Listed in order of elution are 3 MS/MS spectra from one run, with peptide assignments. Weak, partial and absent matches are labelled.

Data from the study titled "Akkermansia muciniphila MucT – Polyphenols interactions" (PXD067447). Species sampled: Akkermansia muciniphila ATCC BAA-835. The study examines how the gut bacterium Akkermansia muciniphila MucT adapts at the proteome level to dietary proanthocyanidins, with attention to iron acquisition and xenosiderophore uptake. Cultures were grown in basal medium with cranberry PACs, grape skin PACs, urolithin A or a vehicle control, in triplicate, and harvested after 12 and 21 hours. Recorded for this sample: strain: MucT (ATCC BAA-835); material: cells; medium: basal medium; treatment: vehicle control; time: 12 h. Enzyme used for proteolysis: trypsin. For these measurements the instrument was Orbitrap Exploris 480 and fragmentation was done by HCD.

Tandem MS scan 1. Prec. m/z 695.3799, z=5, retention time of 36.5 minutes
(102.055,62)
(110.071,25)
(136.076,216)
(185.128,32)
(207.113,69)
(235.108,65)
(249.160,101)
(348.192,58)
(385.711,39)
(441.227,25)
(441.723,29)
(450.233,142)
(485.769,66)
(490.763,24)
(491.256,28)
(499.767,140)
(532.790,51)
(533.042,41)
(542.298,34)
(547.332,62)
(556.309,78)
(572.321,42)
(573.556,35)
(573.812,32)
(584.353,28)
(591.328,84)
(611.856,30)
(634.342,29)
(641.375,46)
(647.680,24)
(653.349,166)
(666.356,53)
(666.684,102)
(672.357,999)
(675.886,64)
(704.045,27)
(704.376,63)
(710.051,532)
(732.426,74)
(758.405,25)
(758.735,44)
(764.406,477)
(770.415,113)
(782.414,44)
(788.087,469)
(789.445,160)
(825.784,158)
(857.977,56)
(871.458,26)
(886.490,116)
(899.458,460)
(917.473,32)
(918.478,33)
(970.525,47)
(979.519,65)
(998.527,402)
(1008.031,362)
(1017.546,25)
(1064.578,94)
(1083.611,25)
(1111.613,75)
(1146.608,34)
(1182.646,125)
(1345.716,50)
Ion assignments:
547.332  y10^2+
611.856  y11^2+ +E
675.886  y12^2+ +Q
732.426  y13^2+ +L
789.445  y14^2+ +N
857.977  y15^2+ +H
572.321  y15^3+
886.490  y16^2+ +G
591.328  y16^3+
634.342  y17^3+ +E
979.519  y18^2+ +G
653.349  y18^3+
1008.031  y19^2+ +G
672.357  y19^3+
1064.578  y20^2+ +I
710.051  y20^3+
764.406  y21^3+ +Y
788.087  y22^3+ +A
825.784  y23^3+ +I
584.353  b5
641.375  b6 +G
770.415  b7 +E
385.711  b7^2+
899.458  b8 +E
450.233  b8^2+
998.527  b9 +V
499.767  b9^2+
1111.613  b10 +I
556.309  b10^2+
1182.646  b11 +A
1345.716  b12 +Y
758.405  b14^2+ +IG
441.227  b8-H2O^2+
441.723  b8-NH3^2+
490.763  b9-H2O^2+
491.256  b9-NH3^2+
871.458  a8
1083.611  a10
185.128  int(IA)
207.113  int(AY-CO)
235.108  int(AY)
348.192  int(IAY)
102.055  imm(E)
110.071  imm(H)
136.076  imm(Y)
Proposed peptides:
  VRLTNGEEVIAYIGGEGHNLQEHSIVLVRGGR | 0.90
Share of listed intensity explained: 88%
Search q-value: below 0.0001
Source protein: Small ribosomal subunit protein uS12 (rpsL, B2UMU4)
Location: 55-86
Organism: Akkermansia muciniphila
Precursor neutral mass: 3471.863 Da
Stretches of unproven order: V1-N5, H23-R32

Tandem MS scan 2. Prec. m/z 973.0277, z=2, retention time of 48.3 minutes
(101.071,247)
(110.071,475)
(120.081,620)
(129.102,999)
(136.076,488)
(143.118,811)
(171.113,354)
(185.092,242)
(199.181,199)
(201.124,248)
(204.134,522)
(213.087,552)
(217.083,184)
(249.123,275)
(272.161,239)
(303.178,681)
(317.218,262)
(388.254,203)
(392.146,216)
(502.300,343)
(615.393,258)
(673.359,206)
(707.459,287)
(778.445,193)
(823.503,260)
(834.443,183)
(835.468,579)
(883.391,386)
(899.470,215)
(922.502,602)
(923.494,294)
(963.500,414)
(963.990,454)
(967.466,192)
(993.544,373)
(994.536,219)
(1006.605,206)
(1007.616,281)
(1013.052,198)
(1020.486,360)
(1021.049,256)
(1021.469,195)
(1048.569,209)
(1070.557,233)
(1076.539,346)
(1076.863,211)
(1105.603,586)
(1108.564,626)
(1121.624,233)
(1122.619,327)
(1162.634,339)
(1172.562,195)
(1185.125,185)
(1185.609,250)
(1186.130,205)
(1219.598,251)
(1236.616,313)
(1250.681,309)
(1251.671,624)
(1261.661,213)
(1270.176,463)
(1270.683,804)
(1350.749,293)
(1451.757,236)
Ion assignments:
204.134  y2 +GK
388.254  y4 +IA
834.443  y8
217.083  b2 +ES
129.102  y1-H2O
143.118  imm(K(ac))
Proposed peptides:
  ESLVDGIK[Acetyl]RATDVMIAGK | 0.25
  QTRQTLQTVLAESGERK | 0.10
Precursor neutral mass: 1944.041 Da

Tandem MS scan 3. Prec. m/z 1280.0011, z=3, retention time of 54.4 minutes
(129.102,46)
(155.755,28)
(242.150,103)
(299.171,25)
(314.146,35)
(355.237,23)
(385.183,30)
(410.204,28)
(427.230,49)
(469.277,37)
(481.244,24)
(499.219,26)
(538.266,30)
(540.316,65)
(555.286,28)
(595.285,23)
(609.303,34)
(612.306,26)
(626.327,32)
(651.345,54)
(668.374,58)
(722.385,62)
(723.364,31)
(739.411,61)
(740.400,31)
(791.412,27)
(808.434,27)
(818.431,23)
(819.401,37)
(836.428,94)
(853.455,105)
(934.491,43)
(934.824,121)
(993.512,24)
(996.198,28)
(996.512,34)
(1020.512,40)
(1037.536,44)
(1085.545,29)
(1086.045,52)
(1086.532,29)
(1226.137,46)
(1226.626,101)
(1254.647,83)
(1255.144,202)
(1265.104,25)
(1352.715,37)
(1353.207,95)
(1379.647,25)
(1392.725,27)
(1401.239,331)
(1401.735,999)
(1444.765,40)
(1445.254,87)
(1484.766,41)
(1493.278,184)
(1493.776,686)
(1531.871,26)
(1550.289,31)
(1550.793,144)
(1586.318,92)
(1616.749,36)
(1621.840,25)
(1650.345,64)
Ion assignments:
1085.545  y20^2+
1254.647  y24^2+
1493.278  y29^2+
1550.289  y30^2+ +N
242.150  b2 +LQ
355.237  b3 +I
469.277  b4 +N
540.316  b5 +A
668.374  b7 +GA
739.411  b8 +A
853.455  b9 +N
1037.536  b11 +PS
1484.766  b16
1444.765  b30^2+
299.171  y2-H2O
651.345  b7-NH3
722.385  b8-NH3
836.428  b9-NH3
1020.512  b11-NH3
314.146  int(NAGA)
427.230  int(QINA)
1086.045  y20^2+ iso1
1255.144  y24^2+ iso1
1445.254  b30^2+ iso1
Proposed peptides:
  LQINAGAANPSPPVGPALGQAGVNIMAFCKEFNAATQK[Acetyl] | 0.90
Share of listed intensity explained: 31%
Source protein: Large ribosomal subunit protein uL11 (rplK, B2UQY6)
Location: 11-48
Organism: Akkermansia muciniphila
Precursor neutral mass: 3836.981 Da
Stretches of unproven order: L1-Q2, G6-A7, P10-S11, P12-V14, G15-P16, A17-L18, G19-K30, E31-K38